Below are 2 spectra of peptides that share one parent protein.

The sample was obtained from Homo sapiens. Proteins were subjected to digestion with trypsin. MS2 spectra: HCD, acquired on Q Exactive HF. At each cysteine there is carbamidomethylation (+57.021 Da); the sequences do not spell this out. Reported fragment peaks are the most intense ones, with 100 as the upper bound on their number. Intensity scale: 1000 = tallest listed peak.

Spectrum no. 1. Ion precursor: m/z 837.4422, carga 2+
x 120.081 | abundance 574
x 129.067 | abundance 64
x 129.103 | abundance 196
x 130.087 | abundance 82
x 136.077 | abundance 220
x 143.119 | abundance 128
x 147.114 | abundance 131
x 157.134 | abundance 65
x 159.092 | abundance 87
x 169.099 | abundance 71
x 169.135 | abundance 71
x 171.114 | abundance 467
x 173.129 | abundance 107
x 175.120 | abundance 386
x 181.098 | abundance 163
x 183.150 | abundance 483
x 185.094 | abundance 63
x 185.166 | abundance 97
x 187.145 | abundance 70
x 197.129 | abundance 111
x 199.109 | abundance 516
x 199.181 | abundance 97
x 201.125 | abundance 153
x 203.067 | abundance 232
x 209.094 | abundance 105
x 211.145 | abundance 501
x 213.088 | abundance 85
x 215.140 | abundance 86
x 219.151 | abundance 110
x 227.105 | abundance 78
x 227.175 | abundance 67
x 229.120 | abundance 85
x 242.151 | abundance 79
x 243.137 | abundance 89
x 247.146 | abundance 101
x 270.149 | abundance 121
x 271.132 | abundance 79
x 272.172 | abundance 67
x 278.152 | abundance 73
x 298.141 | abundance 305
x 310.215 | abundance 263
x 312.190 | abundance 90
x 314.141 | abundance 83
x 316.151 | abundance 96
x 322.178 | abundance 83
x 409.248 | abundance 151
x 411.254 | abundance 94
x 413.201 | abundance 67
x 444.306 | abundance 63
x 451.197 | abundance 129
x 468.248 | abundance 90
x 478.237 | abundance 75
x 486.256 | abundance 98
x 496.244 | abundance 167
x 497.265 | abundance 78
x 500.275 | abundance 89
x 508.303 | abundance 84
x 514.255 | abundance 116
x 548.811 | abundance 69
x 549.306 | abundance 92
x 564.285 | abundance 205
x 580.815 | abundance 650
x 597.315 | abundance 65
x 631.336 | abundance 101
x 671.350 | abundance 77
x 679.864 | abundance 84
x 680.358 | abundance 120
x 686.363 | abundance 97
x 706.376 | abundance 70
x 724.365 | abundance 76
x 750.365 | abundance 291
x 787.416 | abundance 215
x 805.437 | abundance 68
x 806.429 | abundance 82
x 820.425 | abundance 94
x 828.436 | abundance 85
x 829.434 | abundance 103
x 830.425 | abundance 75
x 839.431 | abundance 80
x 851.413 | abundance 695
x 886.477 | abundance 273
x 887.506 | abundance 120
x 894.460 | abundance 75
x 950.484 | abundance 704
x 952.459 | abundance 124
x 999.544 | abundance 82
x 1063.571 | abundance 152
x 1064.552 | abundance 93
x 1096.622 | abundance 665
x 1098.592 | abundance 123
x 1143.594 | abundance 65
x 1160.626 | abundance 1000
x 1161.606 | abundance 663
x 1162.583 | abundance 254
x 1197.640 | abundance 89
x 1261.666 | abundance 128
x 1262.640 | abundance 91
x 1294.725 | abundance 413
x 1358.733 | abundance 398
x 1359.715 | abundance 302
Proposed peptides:
- N(deam)SLPTPIVTWLM(ox)ER (0.98)
Assignments:
175.12 y1+
451.20 y3+
564.29 y4+
750.37 y5+
851.41 y6+
950.48 y7+
1063.57 y8+
1160.63 y9+
580.82 y9++
1261.67 y10+
631.34 y10++
1358.73 y11+
679.86 y11++
203.07 b2+
316.15 b3+
413.20 b4+
514.26 b5+
686.36 y5-CH4SO+
787.42 y6-CH4SO+
886.48 y7-CH4SO+
1096.62 y9-CH4SO+
1143.59 y9-NH3+
548.81 y9-CH4SO++
1294.73 y11-CH4SO+
671.35 y11-NH3++
298.14 b3-H2O+
496.24 b5-H2O+
706.38 b7-H2O+
806.43 b8-NH3+
486.26 a5+
805.44 precursor-CH4SO++
828.44 precursor-H2O++
310.22 internal PIV
409.25 internal LPTP
159.09 immonium W

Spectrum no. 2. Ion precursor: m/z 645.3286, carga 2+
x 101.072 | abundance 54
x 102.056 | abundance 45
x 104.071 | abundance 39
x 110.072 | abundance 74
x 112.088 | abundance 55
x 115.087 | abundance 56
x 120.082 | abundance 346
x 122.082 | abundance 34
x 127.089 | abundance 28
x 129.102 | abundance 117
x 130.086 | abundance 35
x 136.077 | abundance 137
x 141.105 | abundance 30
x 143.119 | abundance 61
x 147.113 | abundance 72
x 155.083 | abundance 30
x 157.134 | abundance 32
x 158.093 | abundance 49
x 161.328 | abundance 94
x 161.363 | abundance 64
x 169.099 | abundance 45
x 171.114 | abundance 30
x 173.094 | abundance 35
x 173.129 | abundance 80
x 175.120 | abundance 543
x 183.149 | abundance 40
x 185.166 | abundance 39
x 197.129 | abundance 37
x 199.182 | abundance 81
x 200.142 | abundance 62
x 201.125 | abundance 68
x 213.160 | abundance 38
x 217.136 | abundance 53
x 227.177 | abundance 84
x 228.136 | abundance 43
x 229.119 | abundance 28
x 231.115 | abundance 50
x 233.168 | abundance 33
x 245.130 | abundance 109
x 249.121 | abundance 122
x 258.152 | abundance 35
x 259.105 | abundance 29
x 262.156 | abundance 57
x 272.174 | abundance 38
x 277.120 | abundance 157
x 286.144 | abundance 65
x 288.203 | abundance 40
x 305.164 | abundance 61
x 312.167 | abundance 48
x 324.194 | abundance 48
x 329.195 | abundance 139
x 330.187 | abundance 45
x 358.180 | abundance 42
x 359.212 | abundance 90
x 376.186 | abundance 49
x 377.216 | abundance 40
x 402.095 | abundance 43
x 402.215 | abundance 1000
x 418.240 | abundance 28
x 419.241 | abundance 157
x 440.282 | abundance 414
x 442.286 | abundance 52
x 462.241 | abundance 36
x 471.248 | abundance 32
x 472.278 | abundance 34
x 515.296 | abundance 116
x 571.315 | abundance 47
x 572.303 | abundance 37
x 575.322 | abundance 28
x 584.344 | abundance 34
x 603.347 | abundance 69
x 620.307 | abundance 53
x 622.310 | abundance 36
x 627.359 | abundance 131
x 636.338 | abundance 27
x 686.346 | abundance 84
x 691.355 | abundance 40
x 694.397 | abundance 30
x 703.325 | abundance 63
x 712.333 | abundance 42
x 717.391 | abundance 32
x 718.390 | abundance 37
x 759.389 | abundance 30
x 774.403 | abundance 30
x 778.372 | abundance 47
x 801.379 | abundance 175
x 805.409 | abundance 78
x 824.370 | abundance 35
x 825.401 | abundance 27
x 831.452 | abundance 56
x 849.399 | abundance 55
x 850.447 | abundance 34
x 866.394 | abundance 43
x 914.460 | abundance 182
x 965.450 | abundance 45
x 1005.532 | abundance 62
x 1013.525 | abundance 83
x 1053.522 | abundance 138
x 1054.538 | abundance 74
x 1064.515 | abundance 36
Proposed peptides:
- EFVLN(deam)DELPGR (0.99)
Assignments:
175.12 y1+
329.20 y3+
571.32 y5+
686.35 y6+
801.38 y7+
914.46 y8+
1013.53 y9+
277.12 b2+
376.19 b3+
158.09 y1-NH3+
312.17 y3-NH3+
259.11 b2-H2O+
358.18 b3-H2O+
102.06 a1+
249.12 a2+
112.09 immonium R-NH3
120.08 immonium F

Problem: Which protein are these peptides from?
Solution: Flavin-containing monooxygenase 1 (FMO1, Q01740).

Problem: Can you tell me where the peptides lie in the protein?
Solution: NSLPTPIVTWLMER (245-258), EFVLNDELPGR (281-291).

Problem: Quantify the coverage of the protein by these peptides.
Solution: 25/532 residues (5%).